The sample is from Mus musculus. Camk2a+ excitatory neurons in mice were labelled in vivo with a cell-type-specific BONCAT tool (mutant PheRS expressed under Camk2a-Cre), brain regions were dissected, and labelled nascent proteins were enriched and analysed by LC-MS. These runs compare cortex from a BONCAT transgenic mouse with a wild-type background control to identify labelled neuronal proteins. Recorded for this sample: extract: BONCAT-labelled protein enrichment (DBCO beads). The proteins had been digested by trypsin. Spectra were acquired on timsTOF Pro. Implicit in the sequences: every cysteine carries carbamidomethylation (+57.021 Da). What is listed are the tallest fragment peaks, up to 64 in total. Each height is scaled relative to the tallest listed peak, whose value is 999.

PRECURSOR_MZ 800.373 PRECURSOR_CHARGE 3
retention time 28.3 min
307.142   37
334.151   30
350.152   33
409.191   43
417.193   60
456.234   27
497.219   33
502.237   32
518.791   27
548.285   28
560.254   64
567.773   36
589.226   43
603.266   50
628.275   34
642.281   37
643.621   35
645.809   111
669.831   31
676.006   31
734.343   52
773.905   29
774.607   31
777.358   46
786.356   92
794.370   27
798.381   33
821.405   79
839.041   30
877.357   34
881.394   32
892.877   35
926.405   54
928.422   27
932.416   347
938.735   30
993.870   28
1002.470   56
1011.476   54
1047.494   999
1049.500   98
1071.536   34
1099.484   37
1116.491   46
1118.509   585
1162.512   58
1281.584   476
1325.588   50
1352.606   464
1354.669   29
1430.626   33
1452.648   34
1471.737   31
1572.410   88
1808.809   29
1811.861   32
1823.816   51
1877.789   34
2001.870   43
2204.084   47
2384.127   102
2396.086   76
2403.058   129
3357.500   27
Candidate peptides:
1) DDRDSPVFWYAPECLIQCK: 90%
Formula: C106H155N27O33S2 | Monoisotopic mass: 2398.0722 Da | Matched intensity: 60%
Peak identities: {"307.142": "y2", "350.152": "WY internal", "417.193": "y3-H2O", "497.219": "FWY internal", "548.285": "y4", "589.226": "b5", "734.343": "y11^2", "794.370": "precursor-H2O^3", "821.405": "y6", "926.405": "b15^2", "932.416": "b8", "1047.494": "y8", "1118.509": "b9", "1281.584": "y10", "1352.606": "b11"}